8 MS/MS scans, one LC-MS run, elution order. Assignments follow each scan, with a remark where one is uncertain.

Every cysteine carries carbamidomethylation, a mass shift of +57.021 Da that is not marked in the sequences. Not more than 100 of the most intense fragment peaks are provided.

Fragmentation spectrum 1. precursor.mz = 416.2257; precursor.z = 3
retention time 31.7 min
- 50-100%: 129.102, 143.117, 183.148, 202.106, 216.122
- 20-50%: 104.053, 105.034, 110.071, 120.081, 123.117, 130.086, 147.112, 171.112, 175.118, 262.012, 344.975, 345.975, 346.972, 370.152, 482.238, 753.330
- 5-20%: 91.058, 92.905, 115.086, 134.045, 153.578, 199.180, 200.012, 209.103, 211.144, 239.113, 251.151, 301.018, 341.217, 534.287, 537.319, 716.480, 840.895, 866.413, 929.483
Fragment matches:
m/z 129.102: y1-18
m/z 130.086: y1-17
m/z 143.117: a2
m/z 147.112: y1
m/z 171.112: b2
m/z 482.238: y8(2+)
m/z 753.330: y6
m/z 866.413: y7
Putative peptide: GLIPICASCKK
Posterior probability: 90%

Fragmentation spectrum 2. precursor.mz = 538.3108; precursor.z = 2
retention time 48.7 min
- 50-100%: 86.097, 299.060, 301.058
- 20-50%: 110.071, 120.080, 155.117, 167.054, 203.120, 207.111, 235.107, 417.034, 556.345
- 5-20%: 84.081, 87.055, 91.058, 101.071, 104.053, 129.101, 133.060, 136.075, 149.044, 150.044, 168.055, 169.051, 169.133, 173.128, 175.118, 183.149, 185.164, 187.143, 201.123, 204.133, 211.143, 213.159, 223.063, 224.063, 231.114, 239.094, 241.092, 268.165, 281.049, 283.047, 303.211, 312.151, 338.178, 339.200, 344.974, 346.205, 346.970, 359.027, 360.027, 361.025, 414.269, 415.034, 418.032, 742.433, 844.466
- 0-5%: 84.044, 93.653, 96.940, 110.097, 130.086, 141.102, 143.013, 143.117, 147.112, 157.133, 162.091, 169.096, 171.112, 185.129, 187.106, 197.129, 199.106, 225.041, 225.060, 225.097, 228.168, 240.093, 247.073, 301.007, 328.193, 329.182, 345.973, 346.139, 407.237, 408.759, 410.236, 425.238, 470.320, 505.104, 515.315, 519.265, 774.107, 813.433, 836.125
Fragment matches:
m/z 84.044: imm Q-17
m/z 84.081: imm K-17
m/z 86.097: imm L/I
m/z 101.071: imm Q
m/z 120.080: imm F
m/z 129.101: y1-18
m/z 130.086: y1-17
m/z 147.112: y1
m/z 201.123: y2-17
m/z 207.111: a2
m/z 235.107: b2
m/z 328.193: y3-18
m/z 329.182: y3-17
m/z 339.200: internal PLQ
m/z 346.205: y3
m/z 410.236: internal PLQA
m/z 556.345: y5
m/z 742.433: y7
Putative peptide: SFVSVPLQAK
Posterior probability: 30%
Close rivals: other (confidence 70%)

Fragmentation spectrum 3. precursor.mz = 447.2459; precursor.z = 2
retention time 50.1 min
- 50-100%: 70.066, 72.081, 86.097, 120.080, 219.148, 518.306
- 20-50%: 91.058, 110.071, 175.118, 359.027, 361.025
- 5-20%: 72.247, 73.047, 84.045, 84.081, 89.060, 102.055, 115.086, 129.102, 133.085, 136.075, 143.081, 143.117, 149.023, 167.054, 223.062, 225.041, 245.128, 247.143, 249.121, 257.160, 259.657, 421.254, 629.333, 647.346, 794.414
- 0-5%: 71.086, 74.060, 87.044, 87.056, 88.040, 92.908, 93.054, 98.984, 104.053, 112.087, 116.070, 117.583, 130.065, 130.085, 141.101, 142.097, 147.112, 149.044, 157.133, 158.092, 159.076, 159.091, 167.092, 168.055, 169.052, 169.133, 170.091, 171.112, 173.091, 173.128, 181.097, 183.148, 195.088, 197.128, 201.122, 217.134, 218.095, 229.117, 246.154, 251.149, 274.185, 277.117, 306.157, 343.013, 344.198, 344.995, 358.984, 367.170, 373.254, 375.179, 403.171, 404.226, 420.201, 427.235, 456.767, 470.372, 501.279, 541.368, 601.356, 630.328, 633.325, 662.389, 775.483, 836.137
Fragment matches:
m/z 70.066: imm P
m/z 72.081: imm V
m/z 84.045: imm E-18
m/z 102.055: imm E
m/z 112.087: imm R-17
m/z 120.080: imm F
m/z 158.092: y1-17
m/z 175.118: y1
m/z 217.134: internal PF-28
m/z 219.148: a2
m/z 245.128: internal PF
m/z 247.143: b2
m/z 249.121: internal FE-28
m/z 257.160: y2-17
m/z 259.657: y4(2+)
m/z 274.185: y2
m/z 277.117: internal FE
m/z 344.198: internal PFV
m/z 404.226: y3-17
m/z 421.254: y3
m/z 501.279: y4-17
m/z 518.306: y4
m/z 629.333: y5-18
m/z 630.328: y5-17
m/z 647.346: y5
m/z 794.414: y6
Putative peptide: VFEPFVR
Posterior probability: 95%

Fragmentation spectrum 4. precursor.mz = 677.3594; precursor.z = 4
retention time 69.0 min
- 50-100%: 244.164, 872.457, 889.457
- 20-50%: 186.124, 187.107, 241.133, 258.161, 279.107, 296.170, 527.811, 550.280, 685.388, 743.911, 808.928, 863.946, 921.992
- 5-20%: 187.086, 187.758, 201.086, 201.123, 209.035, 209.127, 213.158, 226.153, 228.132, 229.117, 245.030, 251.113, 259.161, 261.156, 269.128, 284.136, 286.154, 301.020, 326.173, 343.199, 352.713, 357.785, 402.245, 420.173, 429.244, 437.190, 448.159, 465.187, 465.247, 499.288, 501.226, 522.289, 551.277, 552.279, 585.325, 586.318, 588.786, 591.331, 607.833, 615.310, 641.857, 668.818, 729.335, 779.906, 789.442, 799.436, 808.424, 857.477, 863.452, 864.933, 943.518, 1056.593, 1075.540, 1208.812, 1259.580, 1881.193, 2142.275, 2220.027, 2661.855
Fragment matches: none
Putative peptide: unknown

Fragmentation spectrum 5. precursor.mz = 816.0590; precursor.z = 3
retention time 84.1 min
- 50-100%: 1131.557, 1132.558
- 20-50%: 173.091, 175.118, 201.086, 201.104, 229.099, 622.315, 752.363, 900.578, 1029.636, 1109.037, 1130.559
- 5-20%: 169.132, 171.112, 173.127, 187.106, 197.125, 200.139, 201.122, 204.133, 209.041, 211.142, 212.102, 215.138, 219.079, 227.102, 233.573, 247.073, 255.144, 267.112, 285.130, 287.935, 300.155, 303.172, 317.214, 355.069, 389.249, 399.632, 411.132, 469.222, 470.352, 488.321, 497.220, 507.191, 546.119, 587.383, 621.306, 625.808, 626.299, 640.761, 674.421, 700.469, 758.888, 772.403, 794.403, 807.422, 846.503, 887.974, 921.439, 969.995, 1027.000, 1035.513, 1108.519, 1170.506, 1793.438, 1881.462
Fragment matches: none
Putative peptide: unassigned

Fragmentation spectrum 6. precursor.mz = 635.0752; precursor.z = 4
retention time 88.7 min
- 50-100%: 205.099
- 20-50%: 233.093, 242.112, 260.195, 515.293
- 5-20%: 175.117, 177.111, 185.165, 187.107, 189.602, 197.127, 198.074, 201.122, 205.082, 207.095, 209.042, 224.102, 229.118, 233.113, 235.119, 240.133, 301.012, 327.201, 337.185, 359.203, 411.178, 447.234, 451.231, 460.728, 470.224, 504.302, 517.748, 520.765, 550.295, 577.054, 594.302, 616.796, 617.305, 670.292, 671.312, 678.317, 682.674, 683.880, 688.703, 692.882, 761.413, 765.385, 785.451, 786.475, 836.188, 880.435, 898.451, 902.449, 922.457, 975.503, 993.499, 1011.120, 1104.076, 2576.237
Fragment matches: none
Putative peptide: unknown

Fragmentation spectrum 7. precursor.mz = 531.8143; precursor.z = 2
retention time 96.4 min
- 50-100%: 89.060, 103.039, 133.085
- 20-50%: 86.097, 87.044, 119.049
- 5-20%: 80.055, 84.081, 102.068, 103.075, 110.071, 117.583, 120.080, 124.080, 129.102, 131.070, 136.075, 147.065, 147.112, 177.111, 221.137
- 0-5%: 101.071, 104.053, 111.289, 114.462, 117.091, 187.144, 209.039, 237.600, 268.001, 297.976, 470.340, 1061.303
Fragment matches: none
Putative peptide: unidentified

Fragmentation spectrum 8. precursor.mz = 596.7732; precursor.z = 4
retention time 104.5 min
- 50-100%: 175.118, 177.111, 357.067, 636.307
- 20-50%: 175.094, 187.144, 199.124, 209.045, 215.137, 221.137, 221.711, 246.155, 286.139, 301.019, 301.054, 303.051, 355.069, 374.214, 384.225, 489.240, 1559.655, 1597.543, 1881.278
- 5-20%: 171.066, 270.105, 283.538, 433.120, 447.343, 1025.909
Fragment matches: none
Putative peptide: none found

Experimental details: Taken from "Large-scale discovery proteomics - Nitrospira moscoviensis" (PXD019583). The analysed material came from Nitrospira moscoviensis. Experimental condition: run type: fraction series; strain: M-1; genome: NZ_CP011801.1; material: cells; medium: NOB mineral salts medium with nitrite; setting: membrane bioreactor, steady state; extract: soluble protein fraction, high pH reversed-phase fractionated; fraction: high pH fraction 6. Digestion protease: trypsin. Instrument used: Q Exactive.